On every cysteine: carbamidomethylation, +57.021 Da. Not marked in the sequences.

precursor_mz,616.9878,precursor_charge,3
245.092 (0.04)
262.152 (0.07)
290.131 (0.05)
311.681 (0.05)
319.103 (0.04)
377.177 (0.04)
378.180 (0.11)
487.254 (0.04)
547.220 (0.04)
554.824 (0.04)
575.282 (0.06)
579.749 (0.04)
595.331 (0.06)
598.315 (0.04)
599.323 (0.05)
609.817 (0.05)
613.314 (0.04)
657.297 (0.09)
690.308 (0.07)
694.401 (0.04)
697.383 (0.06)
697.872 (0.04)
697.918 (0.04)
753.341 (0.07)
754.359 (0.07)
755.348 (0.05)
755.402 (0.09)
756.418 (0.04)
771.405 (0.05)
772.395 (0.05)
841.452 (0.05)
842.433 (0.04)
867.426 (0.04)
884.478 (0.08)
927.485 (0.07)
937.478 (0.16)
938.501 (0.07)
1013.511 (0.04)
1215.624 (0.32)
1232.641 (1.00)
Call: RAVNPTMAAPGSPSLSHR
Confidence: 0.60
Neutral mass: 1847.942 Da
Peak labels:
245.092 (0.04) unassigned
262.152 (0.07) unassigned
290.131 (0.05) unassigned
311.681 (0.05) unassigned
319.103 (0.04) unassigned
377.177 (0.04) unassigned
378.180 (0.11) unassigned
487.254 (0.04) unassigned
547.220 (0.04) unassigned
554.824 (0.04) unassigned
575.282 (0.06) unassigned
579.749 (0.04) unassigned
595.331 (0.06) unassigned
598.315 (0.04) unassigned
599.323 (0.05) y5+
609.817 (0.05) unassigned
613.314 (0.04) unassigned
657.297 (0.09) unassigned
690.308 (0.07) unassigned
694.401 (0.04) unassigned
697.383 (0.06) unassigned
697.872 (0.04) unassigned
697.918 (0.04) unassigned
753.341 (0.07) unassigned
754.359 (0.07) unassigned
755.348 (0.05) unassigned
755.402 (0.09) unassigned
756.418 (0.04) unassigned
771.405 (0.05) unassigned
772.395 (0.05) unassigned
841.452 (0.05) unassigned
842.433 (0.04) unassigned
867.426 (0.04) unassigned
884.478 (0.08) unassigned
927.485 (0.07) unassigned
937.478 (0.16) y9+
938.501 (0.07) unassigned
1013.511 (0.04) unassigned
1215.624 (0.32) unassigned
1232.641 (1.00) b13-H2O+

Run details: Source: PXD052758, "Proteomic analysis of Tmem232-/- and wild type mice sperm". The sample was taken from Mus musculus. Sample details: material: sperm from caudal epididymis; time: 8 weeks old; multiplexed genotypes: Tmem232 knockout and wild type. enzyme=trypsin. MS instrument: timsTOF Pro. These are deconvoluted peaks, so an ion of higher charge, the precursor included, can appear at its 1+ m/z.